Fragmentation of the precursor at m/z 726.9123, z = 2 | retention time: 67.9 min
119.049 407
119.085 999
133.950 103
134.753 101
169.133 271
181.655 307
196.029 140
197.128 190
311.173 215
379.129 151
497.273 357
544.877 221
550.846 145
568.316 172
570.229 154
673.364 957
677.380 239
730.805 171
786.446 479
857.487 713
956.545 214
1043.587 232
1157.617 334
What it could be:
  VPVNSVAIPSNVTR (very high)
Calculated monoisotopic mass: 1451.8096 Da | Mass error: +0.3 ppm | Explained intensity: 58% | Bonds covered: 8 of 13
Peak annotations: {"a2": 169.133, "b2": 197.128, "int. PVN": 311.173, "b5": 497.273, "y6": 673.364, "y13²⁺": 677.380, "y7": 786.446, "y8": 857.487, "y9": 956.545, "y10": 1043.587, "y11": 1157.617}

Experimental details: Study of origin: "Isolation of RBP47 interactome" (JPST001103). Sample from Arabidopsis thaliana. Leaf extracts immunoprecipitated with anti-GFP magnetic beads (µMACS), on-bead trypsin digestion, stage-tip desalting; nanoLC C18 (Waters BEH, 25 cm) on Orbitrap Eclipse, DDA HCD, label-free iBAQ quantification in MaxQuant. The sample: material: leaf; extract: anti-GFP immunoprecipitate, on-bead tryptic digest. enzyme=trypsin.